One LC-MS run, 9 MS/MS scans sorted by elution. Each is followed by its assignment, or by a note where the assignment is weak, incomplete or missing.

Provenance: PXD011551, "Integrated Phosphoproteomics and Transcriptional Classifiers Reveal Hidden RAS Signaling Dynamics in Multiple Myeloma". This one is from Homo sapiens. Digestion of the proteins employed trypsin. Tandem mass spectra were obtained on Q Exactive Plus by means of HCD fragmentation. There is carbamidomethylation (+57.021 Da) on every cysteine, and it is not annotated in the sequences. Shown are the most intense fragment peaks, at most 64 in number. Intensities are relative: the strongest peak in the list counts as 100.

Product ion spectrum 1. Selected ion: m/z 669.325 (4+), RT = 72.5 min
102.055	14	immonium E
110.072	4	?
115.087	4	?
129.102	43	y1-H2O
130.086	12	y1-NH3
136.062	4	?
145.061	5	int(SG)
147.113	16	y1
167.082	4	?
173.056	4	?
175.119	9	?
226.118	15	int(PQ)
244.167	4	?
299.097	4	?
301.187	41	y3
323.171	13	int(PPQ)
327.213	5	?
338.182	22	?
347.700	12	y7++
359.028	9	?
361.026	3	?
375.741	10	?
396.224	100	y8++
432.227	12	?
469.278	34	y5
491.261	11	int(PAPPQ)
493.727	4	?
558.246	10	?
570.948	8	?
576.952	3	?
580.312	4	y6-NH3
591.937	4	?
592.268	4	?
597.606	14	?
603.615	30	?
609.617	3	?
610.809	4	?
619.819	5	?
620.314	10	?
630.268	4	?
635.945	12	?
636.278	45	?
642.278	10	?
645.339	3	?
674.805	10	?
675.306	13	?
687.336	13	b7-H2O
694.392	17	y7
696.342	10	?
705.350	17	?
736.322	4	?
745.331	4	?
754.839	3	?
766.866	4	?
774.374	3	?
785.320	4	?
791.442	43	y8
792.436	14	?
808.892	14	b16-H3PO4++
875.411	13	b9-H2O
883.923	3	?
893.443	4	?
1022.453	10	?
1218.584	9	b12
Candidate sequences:
  KETTSGTSTEPVKNSS(ph)PAPPQPAPGK via the M+1 peak [likely, 70%]
  KETTSGTSTEPVKNS(ph)SPAPPQPAPGK via the M+1 peak [unlikely, 15%]
The peaks do not settle the modification site.
Species: Homo sapiens

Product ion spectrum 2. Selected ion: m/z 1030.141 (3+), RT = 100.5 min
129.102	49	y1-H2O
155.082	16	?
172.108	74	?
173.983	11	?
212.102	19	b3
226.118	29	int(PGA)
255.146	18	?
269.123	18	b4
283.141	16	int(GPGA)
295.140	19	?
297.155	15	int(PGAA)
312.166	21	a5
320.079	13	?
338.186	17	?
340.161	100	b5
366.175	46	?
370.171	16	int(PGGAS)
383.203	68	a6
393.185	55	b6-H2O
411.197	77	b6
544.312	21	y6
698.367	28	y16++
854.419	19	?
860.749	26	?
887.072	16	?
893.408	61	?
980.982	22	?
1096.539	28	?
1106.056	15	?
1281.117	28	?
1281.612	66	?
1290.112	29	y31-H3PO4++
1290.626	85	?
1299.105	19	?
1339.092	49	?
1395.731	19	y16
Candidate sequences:
  GGPGAAPGGASPASSSSAASS(ph)PSSGRAPGAAPSAAAK via the M+1 peak [unlikely, 20%]
  GGPGAAPGGAS(ph)PASSSSAASSPSSGRAPGAAPSAAAK via the M+1 peak [unlikely, 20%]
The peaks do not settle the modification site.

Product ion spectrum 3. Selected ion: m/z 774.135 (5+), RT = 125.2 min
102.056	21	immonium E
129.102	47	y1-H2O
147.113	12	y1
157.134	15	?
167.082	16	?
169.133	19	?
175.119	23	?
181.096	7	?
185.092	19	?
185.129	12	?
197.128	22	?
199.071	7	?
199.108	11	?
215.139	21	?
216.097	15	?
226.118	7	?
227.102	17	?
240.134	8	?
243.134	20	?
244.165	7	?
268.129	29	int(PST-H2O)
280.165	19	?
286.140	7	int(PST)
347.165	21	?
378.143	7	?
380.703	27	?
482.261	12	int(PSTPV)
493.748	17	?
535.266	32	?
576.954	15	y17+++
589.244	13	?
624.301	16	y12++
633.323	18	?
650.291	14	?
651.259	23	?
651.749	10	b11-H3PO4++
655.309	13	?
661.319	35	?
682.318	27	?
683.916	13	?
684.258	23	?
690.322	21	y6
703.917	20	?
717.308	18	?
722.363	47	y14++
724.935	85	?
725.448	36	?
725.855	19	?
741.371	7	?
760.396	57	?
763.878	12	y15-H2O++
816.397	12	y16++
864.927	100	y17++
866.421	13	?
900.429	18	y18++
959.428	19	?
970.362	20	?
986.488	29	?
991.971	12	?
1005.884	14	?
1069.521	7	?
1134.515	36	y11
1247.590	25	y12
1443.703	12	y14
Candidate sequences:
  KTSIKS(ph)HM(ox)S(ph)GS(ph)PGPGGSNTAPSTPVIGGSDKPGMEEK [unlikely, 20%]
  KTS(ph)IKSHM(ox)S(ph)GS(ph)PGPGGSNTAPSTPVIGGSDKPGMEEK [unlikely, 15%]
  KTS(ph)IKS(ph)HM(ox)SGS(ph)PGPGGSNTAPSTPVIGGSDKPGMEEK [unlikely, 15%]
  KT(ph)SIKSHM(ox)S(ph)GS(ph)PGPGGSNTAPSTPVIGGSDKPGMEEK [unlikely, 5%]
The peaks do not settle the modification site.

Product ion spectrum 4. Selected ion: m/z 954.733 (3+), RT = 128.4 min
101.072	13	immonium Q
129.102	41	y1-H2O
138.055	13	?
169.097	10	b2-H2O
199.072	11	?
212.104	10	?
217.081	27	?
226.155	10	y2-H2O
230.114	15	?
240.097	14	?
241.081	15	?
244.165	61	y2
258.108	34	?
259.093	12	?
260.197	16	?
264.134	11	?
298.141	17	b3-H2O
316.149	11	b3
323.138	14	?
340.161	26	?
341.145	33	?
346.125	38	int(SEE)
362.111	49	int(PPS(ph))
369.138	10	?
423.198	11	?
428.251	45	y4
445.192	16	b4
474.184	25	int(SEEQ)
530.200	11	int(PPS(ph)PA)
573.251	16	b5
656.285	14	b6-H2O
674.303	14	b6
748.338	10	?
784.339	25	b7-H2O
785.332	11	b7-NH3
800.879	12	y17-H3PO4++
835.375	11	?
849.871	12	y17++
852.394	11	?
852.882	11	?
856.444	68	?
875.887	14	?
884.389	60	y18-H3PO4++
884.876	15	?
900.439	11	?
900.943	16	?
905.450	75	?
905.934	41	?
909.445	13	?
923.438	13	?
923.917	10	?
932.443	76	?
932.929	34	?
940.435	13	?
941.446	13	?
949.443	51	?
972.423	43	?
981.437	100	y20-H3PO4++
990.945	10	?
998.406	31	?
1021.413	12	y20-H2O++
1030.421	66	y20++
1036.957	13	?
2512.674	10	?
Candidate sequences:
  VSEEQTQPPS(ph)PAGAGM(ox)STAMGRS(ph)PSPK via the M+1 peak [possible, 40%]
  VSEEQTQPPS(ph)PAGAGMS(ph)TAM(ox)GRSPSPK via the M+1 peak [unlikely, 20%]
  VSEEQTQPPS(ph)PAGAGM(ox)S(ph)TAMGRSPSPK via the M+1 peak [unlikely, 15%]
  VSEEQTQPPS(ph)PAGAGM(ox)ST(ph)AMGRSPSPK via the M+1 peak [unlikely, 10%]
The peaks do not settle the modification site.
Species: Homo sapiens

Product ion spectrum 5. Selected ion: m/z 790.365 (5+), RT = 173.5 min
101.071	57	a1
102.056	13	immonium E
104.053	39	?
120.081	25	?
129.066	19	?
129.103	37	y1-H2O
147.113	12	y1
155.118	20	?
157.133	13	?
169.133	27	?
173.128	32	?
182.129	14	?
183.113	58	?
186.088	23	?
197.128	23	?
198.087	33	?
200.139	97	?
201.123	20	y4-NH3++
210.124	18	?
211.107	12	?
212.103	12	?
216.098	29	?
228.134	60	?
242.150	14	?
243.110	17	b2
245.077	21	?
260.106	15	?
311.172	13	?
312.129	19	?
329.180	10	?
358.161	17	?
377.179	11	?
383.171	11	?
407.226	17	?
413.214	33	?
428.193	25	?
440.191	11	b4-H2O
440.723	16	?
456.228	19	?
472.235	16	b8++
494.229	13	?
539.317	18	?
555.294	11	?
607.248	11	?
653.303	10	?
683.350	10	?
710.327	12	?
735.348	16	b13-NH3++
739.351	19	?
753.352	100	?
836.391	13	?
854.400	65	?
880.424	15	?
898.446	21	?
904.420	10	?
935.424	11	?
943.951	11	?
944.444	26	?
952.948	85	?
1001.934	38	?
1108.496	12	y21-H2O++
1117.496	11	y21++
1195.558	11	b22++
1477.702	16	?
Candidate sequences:
  QNQSRESLEQAQSRASWASSTGYWGEDSEGDTGTIK via the M+1 peak [possible, 60%]

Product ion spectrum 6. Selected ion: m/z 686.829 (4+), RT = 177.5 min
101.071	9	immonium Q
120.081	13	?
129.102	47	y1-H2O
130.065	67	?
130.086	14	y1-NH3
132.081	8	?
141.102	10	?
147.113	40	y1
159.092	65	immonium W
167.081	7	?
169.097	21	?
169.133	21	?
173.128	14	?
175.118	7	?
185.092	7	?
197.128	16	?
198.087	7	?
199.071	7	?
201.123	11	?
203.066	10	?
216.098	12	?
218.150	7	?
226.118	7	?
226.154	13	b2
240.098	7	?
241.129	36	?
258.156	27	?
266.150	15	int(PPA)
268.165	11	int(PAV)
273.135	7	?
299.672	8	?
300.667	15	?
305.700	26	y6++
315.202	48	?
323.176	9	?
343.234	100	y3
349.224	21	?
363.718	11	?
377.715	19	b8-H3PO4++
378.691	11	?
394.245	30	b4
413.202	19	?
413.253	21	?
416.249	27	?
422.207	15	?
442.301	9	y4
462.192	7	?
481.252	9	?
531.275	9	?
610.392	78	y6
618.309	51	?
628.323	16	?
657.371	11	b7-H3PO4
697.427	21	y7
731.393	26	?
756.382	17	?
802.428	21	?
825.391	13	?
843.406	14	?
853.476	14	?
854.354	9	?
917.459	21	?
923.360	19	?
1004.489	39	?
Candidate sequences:
  KPPAPPS(ph)PVQSQS(ph)PSTNWSPAVPVK via the M+1 peak [possible, 50%]
  KPPAPPS(ph)PVQS(ph)QSPSTNWSPAVPVK via the M+1 peak [unlikely, 15%]
  KPPAPPS(ph)PVQSQSPS(ph)TNWSPAVPVK via the M+1 peak [unlikely, 10%]
  KPPAPPS(ph)PVQSQSPST(ph)NWSPAVPVK via the M+1 peak [unlikely, 5%]
The peaks do not settle the modification site.
Species: Homo sapiens

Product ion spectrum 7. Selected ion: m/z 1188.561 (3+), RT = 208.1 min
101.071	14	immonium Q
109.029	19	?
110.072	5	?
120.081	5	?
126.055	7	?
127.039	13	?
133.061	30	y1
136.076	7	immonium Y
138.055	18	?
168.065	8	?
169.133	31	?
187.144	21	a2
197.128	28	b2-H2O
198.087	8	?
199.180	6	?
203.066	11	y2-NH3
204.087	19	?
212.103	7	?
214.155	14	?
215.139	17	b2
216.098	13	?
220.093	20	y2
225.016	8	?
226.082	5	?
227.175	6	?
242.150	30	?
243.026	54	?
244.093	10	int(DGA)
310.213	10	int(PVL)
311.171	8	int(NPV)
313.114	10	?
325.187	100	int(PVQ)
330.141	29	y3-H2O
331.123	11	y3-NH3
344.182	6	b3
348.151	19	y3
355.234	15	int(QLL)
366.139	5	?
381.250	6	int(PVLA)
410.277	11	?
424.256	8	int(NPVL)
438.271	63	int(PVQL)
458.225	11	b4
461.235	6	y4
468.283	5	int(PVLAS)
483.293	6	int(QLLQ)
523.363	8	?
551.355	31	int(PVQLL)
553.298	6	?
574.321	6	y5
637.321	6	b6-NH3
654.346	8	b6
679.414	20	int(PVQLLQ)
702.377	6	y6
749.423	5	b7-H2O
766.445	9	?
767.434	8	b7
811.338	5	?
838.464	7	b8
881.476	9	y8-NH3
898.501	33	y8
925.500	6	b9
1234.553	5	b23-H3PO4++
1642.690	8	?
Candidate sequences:
  TLENPVLASPPKEDEDGAS(ph)EENYVPVQLLQSN via the M+1 peak [likely, 75%]
  TLENPVLAS(ph)PPKEDEDGASEENYVPVQLLQSN via the M+1 peak [unlikely, 10%]
The peaks do not settle the modification site.
Species: Homo sapiens

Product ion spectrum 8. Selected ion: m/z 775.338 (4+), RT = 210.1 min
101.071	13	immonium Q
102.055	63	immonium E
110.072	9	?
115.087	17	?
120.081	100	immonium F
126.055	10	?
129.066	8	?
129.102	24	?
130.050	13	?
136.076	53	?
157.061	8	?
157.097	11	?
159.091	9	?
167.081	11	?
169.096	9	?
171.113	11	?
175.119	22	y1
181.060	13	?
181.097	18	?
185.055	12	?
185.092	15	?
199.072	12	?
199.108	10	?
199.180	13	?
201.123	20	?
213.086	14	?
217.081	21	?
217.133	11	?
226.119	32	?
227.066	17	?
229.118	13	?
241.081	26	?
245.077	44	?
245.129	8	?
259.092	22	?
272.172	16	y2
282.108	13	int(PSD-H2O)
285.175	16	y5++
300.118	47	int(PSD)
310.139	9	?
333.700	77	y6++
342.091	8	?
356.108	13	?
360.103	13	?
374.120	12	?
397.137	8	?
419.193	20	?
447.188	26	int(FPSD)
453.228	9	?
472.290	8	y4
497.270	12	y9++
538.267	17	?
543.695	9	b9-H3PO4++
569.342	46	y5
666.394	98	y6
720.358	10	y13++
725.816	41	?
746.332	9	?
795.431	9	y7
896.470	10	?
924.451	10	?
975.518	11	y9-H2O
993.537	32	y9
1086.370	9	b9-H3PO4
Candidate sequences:
  KTS(ph)FDQDS(ph)DVDIFPSDFPTEPPSLPR via the M+1 peak [unlikely, 35%]
  KT(ph)S(ph)FDQDSDVDIFPSDFPTEPPSLPR via the M+1 peak [unlikely, 30%]
  KT(ph)SFDQDS(ph)DVDIFPSDFPTEPPSLPR via the M+1 peak [unlikely, 20%]
The peaks do not settle the modification site.
Species: Homo sapiens

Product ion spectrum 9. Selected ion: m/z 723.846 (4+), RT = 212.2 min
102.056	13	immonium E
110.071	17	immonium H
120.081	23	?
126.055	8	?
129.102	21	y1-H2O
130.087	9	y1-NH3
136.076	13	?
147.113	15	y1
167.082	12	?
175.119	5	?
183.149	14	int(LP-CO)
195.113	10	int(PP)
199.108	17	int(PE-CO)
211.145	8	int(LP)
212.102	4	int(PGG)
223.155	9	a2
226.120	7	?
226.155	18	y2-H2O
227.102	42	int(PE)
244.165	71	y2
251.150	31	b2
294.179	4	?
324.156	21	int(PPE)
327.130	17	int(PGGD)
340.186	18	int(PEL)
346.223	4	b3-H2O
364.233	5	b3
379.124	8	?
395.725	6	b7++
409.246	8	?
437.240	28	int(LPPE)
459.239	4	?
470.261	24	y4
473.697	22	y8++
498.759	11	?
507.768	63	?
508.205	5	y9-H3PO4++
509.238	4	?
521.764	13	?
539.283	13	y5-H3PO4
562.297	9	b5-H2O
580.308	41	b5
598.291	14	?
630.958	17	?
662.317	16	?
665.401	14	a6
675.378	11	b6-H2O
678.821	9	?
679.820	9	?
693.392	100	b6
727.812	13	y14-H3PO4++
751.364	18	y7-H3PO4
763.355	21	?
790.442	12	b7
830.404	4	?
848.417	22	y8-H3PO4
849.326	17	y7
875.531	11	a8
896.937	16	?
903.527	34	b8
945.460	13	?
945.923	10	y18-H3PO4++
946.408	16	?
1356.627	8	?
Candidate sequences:
  HLLTDLPLPPELPGGDLS(ph)PPDS(ph)PEPK via the M+1 peak [confident, 99%]
Elemental formula: C124H197N29O46P2
Matched intensity: 70%
Species: Homo sapiens
Residues the ladder does not order: H1-L2, T4-D5, P9-S18, P20-S22, P23-E24